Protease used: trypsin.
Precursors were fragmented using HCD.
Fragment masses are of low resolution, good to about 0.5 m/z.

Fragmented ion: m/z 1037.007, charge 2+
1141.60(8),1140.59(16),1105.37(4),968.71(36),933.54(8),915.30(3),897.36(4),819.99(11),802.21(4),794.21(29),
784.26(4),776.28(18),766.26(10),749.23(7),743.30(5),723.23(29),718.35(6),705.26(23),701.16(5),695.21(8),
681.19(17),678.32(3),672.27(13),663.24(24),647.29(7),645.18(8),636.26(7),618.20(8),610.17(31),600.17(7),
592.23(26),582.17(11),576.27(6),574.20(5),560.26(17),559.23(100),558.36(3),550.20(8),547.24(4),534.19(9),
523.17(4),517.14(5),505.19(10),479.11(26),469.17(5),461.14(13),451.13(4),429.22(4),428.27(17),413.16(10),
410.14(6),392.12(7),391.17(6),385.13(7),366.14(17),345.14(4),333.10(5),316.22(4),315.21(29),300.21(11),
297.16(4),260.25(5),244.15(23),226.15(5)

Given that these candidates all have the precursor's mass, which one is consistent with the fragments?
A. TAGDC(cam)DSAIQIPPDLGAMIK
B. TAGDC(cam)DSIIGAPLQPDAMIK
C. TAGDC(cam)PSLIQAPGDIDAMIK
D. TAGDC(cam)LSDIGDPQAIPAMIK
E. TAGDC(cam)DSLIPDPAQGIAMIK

D, which is TAGDC(cam)LSDIGDPQAIPAMIK. Matched b and y fragment ions: 5 for A, 9 for B, 7 for C, 14 for D and 7 for E.

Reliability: 0.99
Marked peaks: y2 260.25, b4 345.14, y3 391.17, b5 505.19, y5 559.23, y5 13C 560.26, b6-H2O 600.17, b6 618.20, y6 672.27, b7 705.26, y7 743.30, b8-H2O 802.21, b9-H2O 915.30, b9 933.54, y9 968.71, b11 1105.37, y11 1140.59, y11 13C 1141.60